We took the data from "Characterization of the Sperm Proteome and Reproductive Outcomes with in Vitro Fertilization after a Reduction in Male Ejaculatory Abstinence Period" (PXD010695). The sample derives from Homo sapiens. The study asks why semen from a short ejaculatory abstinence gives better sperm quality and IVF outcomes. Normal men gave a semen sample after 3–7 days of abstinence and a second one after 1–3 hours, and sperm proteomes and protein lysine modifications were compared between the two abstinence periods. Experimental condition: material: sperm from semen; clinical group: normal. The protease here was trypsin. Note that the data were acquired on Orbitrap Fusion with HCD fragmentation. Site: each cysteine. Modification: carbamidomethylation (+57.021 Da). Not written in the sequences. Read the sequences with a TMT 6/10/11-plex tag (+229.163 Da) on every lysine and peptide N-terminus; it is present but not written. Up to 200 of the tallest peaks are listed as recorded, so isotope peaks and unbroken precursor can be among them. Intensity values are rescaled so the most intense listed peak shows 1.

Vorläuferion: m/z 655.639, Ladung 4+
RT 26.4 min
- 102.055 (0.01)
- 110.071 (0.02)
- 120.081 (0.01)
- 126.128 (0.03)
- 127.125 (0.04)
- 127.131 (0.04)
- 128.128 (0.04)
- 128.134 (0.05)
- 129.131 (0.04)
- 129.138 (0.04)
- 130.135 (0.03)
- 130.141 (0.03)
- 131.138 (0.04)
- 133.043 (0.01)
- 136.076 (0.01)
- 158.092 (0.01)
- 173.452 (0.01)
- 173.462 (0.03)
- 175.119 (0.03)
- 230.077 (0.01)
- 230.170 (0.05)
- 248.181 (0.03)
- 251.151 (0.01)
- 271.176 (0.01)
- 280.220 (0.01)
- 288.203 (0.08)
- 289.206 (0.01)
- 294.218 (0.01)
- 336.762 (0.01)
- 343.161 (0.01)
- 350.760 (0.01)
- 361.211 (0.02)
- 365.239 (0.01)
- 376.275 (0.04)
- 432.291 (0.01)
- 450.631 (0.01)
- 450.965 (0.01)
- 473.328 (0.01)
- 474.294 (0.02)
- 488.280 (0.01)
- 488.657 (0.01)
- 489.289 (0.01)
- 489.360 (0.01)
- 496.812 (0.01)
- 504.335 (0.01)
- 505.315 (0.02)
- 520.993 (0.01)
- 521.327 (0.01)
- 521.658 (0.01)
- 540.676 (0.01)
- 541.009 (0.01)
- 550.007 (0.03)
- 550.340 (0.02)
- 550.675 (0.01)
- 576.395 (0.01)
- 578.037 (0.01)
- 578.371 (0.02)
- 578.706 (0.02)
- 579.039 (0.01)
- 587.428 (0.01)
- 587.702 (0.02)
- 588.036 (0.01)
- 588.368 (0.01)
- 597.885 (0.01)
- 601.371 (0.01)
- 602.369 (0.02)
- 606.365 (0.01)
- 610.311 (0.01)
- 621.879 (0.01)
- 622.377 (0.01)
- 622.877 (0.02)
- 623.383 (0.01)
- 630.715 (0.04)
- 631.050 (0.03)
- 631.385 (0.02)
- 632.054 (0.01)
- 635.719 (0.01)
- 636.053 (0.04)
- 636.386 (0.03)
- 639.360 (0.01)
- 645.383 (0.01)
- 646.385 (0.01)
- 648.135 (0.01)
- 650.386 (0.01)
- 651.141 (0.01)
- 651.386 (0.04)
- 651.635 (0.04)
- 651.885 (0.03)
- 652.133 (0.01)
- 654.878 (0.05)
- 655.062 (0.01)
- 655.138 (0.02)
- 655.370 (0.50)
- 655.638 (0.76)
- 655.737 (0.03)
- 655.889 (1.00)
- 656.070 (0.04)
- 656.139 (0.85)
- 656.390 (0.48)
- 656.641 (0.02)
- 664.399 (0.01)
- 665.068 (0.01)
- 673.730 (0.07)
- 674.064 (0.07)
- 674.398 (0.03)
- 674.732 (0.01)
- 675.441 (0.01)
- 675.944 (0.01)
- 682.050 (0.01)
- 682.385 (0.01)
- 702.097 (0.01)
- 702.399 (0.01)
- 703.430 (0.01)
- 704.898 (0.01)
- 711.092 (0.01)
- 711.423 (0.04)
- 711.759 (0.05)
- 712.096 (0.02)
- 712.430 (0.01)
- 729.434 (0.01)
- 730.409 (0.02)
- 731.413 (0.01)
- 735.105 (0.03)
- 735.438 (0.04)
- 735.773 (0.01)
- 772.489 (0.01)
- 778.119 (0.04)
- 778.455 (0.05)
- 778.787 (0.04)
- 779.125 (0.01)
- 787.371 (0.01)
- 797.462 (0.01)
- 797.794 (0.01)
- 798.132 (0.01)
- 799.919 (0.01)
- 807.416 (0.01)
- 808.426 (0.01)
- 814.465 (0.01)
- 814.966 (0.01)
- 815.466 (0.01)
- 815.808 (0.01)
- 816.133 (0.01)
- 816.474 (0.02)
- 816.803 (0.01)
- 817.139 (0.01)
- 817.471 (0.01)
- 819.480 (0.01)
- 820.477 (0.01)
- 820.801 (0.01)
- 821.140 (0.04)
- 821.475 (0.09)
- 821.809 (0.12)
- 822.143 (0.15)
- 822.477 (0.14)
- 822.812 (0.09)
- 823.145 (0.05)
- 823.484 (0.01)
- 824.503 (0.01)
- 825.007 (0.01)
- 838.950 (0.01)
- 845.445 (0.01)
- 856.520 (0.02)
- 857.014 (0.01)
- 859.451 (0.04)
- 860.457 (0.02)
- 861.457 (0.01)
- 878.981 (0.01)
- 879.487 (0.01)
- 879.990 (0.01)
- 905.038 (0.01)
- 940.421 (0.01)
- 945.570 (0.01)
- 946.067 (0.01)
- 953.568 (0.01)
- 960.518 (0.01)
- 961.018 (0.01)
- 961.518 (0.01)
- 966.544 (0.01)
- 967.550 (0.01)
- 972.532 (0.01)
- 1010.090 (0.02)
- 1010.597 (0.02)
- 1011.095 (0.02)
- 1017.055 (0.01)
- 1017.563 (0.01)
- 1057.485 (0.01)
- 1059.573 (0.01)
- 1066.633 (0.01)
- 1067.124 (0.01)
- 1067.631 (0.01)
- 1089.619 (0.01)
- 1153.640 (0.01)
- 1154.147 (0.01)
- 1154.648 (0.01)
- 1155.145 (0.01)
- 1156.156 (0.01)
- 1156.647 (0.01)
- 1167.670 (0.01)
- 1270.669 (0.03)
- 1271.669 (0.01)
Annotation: {"175.12": "y1 +R", "288.20": "y2 +L", "488.28": "y4 +AE", "601.37": "y5 +L", "730.41": "y6 +E", "859.45": "y7 +E", "972.53": "y8 +I", "1059.57": "y9 +S", "1270.67": "y11 +PN", "814.47": "y12^2+ +K", "878.98": "y13^2+ +E", "960.52": "y14^2+ +Y", "1017.06": "y15^2+ +I", "587.43": "b1 +K", "294.22": "b1^2+", "350.76": "b2^2+ +I", "432.29": "b3^2+ +Y", "496.81": "b4^2+ +E", "675.44": "b5^2+ +K", "450.63": "b5^3+", "520.99": "b7^3+ +PN", "824.50": "b8^2+ +S", "550.01": "b8^3+", "587.70": "b9^3+ +I", "945.57": "b10^2+ +E", "630.72": "b10^3+", "1010.09": "b11^2+ +E", "673.73": "b11^3+", "1066.63": "b12^2+ +L", "711.42": "b12^3+", "735.11": "b13^3+ +A", "778.12": "b14^3+ +E", "158.09": "y1-17", "271.18": "y2-17", "651.14": "precursor-18^4+", "651.39": "precursor-17^4+", "655.64": "precursor^4+", "656.39": "internal KPNS", "102.06": "immonium E", "136.08": "immonium Y", "230.17": "whole tag", "126.13": "reporter ion", "127.13": "reporter ion", "127.13": "reporter ion", "128.13": "reporter ion", "128.13": "reporter ion", "129.13": "reporter ion", "129.14": "reporter ion", "130.14": "reporter ion", "130.14": "reporter ion", "131.14": "reporter ion", "289.21": "y2 isotope", "450.97": "b5^3+ isotope", "521.33": "b7^3+ isotope", "521.66": "b7^3+ 2nd isotope", "550.34": "b8^3+ isotope", "550.68": "b8^3+ 2nd isotope", "588.04": "b9^3+ isotope", "588.37": "b9^3+ 2nd isotope", "631.05": "b10^3+ isotope", "631.39": "b10^3+ 2nd isotope", "651.64": "precursor-17^4+ isotope", "651.89": "precursor-17^4+ 2nd isotope", "652.13": "precursor-17^4+ 3rd isotope", "655.89": "precursor^4+ isotope", "656.14": "precursor^4+ 2nd isotope", "674.06": "b11^3+ isotope", "674.40": "b11^3+ 2nd isotope", "674.73": "b11^3+ 3rd isotope", "675.94": "b5^2+ isotope", "711.76": "b12^3+ isotope", "712.10": "b12^3+ 2nd isotope", "712.43": "b12^3+ 3rd isotope", "731.41": "y6 isotope", "735.44": "b13^3+ isotope", "735.77": "b13^3+ 2nd isotope", "778.46": "b14^3+ isotope", "778.79": "b14^3+ 2nd isotope", "779.13": "b14^3+ 3rd isotope", "814.97": "y12^2+ isotope", "815.47": "y12^2+ 2nd isotope", "825.01": "b8^2+ isotope", "860.46": "y7 isotope", "861.46": "y7 2nd isotope", "879.49": "y13^2+ isotope", "879.99": "y13^2+ 2nd isotope", "946.07": "b10^2+ isotope", "961.02": "y14^2+ isotope", "961.52": "y14^2+ 2nd isotope", "1010.60": "b11^2+ isotope", "1011.10": "b11^2+ 2nd isotope", "1017.56": "y15^2+ isotope", "1271.67": "y11 isotope"}
Top hit: KIYEKPNSIEELAELR
Assignment confidence: 99%
Other contenders: none
Mods: only the fixed ones
Elemental formula: C110[13C]12H202N25[15N]3O34
Calculated monoisotopic mass: 2618.5252 Da
Cleavages seen: 14 of 15
Source protein: Dynein axonemal heavy chain 1 (DNAH1, Q9P2D7)
Location: 853-868
Species: Homo sapiens
Precursor neutral mass: 2618.527 Da